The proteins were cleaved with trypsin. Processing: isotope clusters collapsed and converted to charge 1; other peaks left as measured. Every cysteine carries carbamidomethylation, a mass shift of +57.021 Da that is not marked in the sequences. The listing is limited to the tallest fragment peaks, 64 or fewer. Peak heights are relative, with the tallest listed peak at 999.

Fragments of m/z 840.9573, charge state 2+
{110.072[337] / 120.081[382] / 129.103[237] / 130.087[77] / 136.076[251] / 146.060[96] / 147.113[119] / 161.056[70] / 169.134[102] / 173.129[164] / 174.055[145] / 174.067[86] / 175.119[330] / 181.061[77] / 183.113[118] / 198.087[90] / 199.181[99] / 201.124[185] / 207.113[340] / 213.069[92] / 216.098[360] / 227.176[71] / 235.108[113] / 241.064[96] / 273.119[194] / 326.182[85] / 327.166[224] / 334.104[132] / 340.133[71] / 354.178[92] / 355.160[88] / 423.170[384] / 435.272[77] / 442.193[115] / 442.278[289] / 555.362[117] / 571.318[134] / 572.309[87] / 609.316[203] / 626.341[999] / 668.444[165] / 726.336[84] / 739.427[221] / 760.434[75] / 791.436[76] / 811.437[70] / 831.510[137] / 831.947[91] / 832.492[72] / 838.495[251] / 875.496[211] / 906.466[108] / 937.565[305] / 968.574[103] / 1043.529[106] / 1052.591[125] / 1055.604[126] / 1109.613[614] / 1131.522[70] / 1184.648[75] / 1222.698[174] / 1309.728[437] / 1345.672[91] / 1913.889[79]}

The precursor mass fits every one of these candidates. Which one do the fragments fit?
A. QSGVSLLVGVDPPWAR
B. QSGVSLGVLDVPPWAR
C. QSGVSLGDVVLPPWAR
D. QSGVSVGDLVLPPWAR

C fits best.

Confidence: 0.99
Interpreted peaks: 173.129 is int(SL-CO) | 175.119 is y1+ | 183.113 is int(SL-H2O) | 198.087 is b2-H2O+ | 201.124 is int(SL) | 216.098 is b2+ | 273.119 is b3+ | 354.178 is b4-H2O+ | 355.160 is b4-NH3+ | 442.193 is b5-NH3+ | 572.309 is b6+ | 609.316 is y5-NH3+ | 626.341 is y5+ | 739.427 is y6+ | 831.947 is p-H2O++ | 838.495 is y7+ | 937.565 is y8+ | 1052.591 is y9+ | 1109.613 is y10+ | 1222.698 is y11+ | 1309.728 is y12+